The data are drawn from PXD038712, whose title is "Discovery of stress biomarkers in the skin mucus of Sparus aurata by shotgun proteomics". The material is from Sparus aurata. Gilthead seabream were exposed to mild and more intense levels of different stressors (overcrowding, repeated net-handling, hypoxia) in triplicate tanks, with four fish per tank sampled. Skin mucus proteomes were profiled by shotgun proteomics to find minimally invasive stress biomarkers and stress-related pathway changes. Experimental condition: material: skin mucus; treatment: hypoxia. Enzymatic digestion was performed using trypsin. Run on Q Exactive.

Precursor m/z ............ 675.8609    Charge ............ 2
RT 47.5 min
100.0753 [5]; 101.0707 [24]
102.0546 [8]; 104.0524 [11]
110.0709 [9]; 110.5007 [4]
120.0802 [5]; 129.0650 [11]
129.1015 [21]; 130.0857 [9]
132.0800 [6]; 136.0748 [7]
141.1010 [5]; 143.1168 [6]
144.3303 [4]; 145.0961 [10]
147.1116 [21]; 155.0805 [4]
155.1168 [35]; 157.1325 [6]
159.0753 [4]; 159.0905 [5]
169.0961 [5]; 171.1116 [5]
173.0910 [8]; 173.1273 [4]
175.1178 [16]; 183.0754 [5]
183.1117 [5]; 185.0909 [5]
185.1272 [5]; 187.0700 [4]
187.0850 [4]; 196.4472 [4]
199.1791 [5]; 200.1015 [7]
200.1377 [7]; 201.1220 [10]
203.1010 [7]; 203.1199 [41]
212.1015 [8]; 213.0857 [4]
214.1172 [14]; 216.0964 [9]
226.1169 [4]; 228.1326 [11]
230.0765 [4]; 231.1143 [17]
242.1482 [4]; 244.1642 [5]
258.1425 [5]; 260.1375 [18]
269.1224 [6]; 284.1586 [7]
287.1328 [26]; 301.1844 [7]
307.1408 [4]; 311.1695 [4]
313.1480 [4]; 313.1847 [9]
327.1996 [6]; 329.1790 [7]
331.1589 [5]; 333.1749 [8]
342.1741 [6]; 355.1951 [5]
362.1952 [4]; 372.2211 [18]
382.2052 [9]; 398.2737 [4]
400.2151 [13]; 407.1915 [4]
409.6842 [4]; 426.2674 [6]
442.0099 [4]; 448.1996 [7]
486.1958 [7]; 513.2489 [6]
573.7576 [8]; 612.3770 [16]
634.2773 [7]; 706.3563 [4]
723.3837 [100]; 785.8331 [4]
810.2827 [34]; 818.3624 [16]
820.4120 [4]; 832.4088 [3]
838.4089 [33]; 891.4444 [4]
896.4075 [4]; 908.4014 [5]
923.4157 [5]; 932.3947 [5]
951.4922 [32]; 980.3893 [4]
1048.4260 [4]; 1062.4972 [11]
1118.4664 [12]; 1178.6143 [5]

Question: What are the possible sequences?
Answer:
#1 ATGGIIDPINSHR [0.99]

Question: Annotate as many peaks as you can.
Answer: 723.3837 y6, 838.4089 y7, 951.4922 y8, 287.1328 b4, 372.2211 a5, 175.1178 y1, 400.2151 b5, 228.1326 internal GGI, 145.0961 a2, 382.2052 b5-H2O, 216.0964 internal TGG, 110.0709 immonium H, 173.0910 b2, 212.1015 b3-H2O, 329.1790 internal TGGI, 269.1224 b4-H2O, 513.2489 y4, 1178.6143 y11, 362.1952 y6^2+, 706.3563 y6-NH3, 155.0805 b2-H2O
Probable co-eluting peptide: VMADNPSWDGEK [z=2] - 147.1116 y1, 231.1143 b2, 333.1749 y3, 448.1996 y4, 634.2773 y5, 818.3624 y7, 1118.4664 y10